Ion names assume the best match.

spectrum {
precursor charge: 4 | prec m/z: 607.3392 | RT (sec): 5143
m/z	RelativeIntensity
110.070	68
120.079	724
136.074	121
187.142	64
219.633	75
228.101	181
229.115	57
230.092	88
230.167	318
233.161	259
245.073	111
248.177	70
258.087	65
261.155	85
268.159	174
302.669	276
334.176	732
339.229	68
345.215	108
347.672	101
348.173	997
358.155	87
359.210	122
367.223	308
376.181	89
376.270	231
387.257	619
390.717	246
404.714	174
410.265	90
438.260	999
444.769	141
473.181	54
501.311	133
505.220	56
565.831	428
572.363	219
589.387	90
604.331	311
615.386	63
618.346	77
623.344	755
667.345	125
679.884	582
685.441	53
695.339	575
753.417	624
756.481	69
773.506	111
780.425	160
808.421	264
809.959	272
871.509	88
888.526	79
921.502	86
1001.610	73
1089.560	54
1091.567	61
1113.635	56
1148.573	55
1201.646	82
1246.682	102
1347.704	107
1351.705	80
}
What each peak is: 376.270 is y1 | 589.387 is y3 | 773.506 is y5 | 387.257 is y5 2+ | 888.526 is y6 | 444.769 is y6 2+ | 1001.610 is y7 | 501.311 is y7 2+ | 565.831 is y8 2+ | 623.344 is y9 2+ | 679.884 is y10 2+ | 753.417 is y11 2+ | 809.959 is y12 2+ | 367.223 is b1 | 438.260 is b2 | 219.633 is b2 2+ | 268.159 is b3 2+ | 695.339 is b4 | 348.173 is b4 2+ | 808.421 is b5 | 404.714 is b5 2+ | 921.502 is b6 | 572.363 is y3-NH3 | 685.441 is y4-NH3 | 756.481 is y5-NH3 | 871.509 is y6-NH3 | 1113.635 is y8-NH3 | 339.229 is a1 | 410.265 is a2 | 667.345 is a4 | 780.425 is a5 | 229.115 is int. ID | 230.092 is int. PC[Carbamidomethyl]-CO | 233.161 is int. LF-CO | 245.073 is int. DE | 258.087 is int. PC[Carbamidomethyl] | 261.155 is int. LF | 358.155 is int. IDE | 376.181 is int. FID | 473.181 is int. DEID | 505.220 is int. FIDE | 110.070 is immonium H | 120.079 is immonium F | 230.167 is whole tag
Proposed peptide: [TMT6plex]-HAPC[Carbamidomethyl]ILFIDEIDAIGRK[TMT6plex], 0.99
PTMs: a TMT 6/10/11-plex tag on the N-terminus, carbamidomethylation on C4 and a TMT 6/10/11-plex tag on K17
Elemental formula: C104[13C]8H182N26[15N]2O29S
Matched intensity: 78%
Source protein: Mitochondrial inner membrane m-AAA protease component AFG3L1 (Afg3l1, Q920A7)

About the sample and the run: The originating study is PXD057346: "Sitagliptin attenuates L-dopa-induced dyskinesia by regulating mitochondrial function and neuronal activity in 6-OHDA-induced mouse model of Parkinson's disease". The sample analysed here came from Mus musculus. Experimental condition: run type: fraction series; material: striatum; mixed conditions: vehicle + L-dopa and sitagliptin + L-dopa; fraction: fraction 11. The proteins had been digested by trypsin. Note that the data were acquired on Orbitrap Exploris 240 with HCD fragmentation.